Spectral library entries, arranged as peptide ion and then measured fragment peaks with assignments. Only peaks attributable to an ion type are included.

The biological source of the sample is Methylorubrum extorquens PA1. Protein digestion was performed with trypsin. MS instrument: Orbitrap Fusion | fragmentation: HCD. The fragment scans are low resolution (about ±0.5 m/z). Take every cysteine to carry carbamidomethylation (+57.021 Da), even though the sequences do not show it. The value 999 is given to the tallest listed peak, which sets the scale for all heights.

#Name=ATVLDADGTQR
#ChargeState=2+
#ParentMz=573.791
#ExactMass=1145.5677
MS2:
- 762.41 -- 999 [y7]
- 875.46 -- 813 [y8]
- 647.36 -- 549 [y6]
- 461.26 -- 466 [y4]
- 576.20 -- 342 [y5]
- 173.09 -- 339 [b2]
- 763.41 -- 231 [y7 iso1]
- 175.15 -- 231 [y1]
- 876.45 -- 146 [y8 iso1]
- 272.10 -- 133 [b3]
- 974.60 -- 126 [y9]
- 404.15 -- 119 [y3]
- 155.03 -- 100 [b2-H2O]
- 462.12 -- 87 [y4 iso1]
Estimated probability: 0.99

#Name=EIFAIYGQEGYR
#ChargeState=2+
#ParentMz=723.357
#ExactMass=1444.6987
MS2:
- 872.41 -- 999 [y7]
- 709.33 -- 475 [y6]
- 372.16 -- 308 [b3-H2O]
- 985.53 -- 306 [y8]
- 873.44 -- 279 [y7 iso1]
- 243.04 -- 275 [b2]
- 443.20 -- 270 [b4-H2O]
- 120.12 -- 269 [imm. F]
- 215.22 -- 258 [a2]
- 461.18 -- 223 [b4]
- 390.11 -- 206 [b3]
- 1056.55 -- 188 [y9]
- 710.32 -- 133 [y6 iso1]
- 395.27 -- 127 [y3]
- 524.26 -- 126 [y4]
- 1203.69 -- 116 [y10]
- 986.48 -- 99 [y8 iso1]
- 652.34 -- 65 [y5]
- 225.04 -- 65 [b2-H2O]
- 462.16 -- 57 [b4 iso1]
- 175.18 -- 40 [y1]
- 493.22 -- 40 [y8++]
- 433.25 -- 40 [a4]
- 855.40 -- 39 [y7-NH3]
- 1057.70 -- 39 [y9 iso1]
- 396.29 -- 36 [y3 iso1]
- 574.37 -- 35 [b5]
- 546.37 -- 35 [a5]
- 391.10 -- 33 [b3 iso1]
- 692.22 -- 28 [y6-NH3]
Estimated probability: 0.99